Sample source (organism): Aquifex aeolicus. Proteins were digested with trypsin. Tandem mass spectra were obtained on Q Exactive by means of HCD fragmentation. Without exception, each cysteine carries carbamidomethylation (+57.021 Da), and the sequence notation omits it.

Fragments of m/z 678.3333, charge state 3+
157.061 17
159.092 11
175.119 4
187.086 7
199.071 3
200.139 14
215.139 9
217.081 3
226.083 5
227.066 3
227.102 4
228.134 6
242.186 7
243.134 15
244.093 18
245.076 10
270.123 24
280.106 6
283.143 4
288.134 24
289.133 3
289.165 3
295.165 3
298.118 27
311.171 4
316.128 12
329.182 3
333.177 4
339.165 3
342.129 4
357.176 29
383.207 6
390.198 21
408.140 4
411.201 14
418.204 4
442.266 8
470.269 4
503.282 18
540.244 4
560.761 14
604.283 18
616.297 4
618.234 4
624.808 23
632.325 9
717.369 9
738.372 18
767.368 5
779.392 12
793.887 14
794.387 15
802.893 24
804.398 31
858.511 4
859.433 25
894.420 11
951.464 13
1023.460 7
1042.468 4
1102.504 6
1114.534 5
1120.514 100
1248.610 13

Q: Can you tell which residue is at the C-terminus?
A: Lysine (K).

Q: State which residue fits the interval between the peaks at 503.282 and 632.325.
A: The two peaks differ by 129.043; this matches glutamate (E), residue mass 129.043.

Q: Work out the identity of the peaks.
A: Imm-W 159.092, internal NI-CO 200.139, internal LE-CO 215.139, internal ED-CO 217.081, internal EN-H2O 226.083, internal ED-H2O 227.066, internal PE 227.102, internal NI 228.134, internal IK 242.186, internal LE 243.134, internal EN 244.093, internal ED 245.076, a2 288.134, b2-H2O 298.118, b2 316.128, y3 333.177, internal LEN-H2O 339.165, internal PED 342.129, internal LEN 357.176, y4 390.198, b3-H2O 411.201, y5 503.282, b4-H2O 540.244, y10^2+ 560.761, y11-NH3^2+ 616.297, y11^2+ 624.808, y6 632.325, y13^2+ 738.372, b6-H2O 767.368, y7 779.392, y14-H2O^2+ 793.887, y14-NH3^2+ 794.387, y14^2+ 802.893, y15^2+ 859.433, y8 894.420, y9 1023.460, y10-H2O 1102.504, y10 1120.514, y11 1248.610

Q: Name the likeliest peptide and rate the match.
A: EWLENIKPEDFEIGGEK
Estimated confidence: high, 99%

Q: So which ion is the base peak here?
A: m/z 1120.514 represents y10, namely the last 10 residues (PEDFEIGGEK), charge 1+.

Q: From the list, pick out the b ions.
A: b2.